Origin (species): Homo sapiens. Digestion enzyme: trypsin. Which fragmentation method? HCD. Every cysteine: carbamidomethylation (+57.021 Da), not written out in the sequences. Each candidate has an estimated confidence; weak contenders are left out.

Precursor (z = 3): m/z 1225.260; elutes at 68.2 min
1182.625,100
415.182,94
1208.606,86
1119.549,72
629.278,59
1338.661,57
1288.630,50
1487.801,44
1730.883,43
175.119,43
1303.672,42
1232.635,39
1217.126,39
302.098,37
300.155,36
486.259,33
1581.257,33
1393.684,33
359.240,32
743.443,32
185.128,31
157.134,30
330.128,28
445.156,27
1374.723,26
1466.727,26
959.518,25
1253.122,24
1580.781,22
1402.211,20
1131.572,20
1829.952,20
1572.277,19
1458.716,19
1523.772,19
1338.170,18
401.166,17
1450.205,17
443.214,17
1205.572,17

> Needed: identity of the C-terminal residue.
Arginine (R)

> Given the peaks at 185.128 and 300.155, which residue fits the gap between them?
For a gap of 115.027, the match is aspartate (D), with residue mass 115.027.

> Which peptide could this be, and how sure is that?
LADDVDLEQVANETHGHVGADLAALCSEAALQ[Deamidated]AIR [99%]

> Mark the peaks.
175.12  y1
359.24  y3
743.44  y7
959.52  y9
1119.55  y10
1232.64  y11
1303.67  y12
1374.72  y13
1487.80  y14
1730.88  y17
1829.95  y18
1131.57  y22^2
1253.12  y24^2
1288.63  y25^2
1338.17  y26^2
1402.21  y27^2
1466.73  y28^2
1580.78  y30^2
185.13  b2
300.16  b3
415.18  b4
629.28  b6
1393.68  y27-NH3^2
1572.28  y30-NH3^2
157.13  a2
302.10  internal-ADD
330.13  internal-DDV
401.17  internal-ADDV
443.21  internal-DVDL
445.16  internal-DDVD
1338.66  y26^2 iso1

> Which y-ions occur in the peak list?
y1, y3, y7, y9, y10, y11, y12, y13, y14, y17, y18, y22, y24, y25, y26, y27, y28 and y30.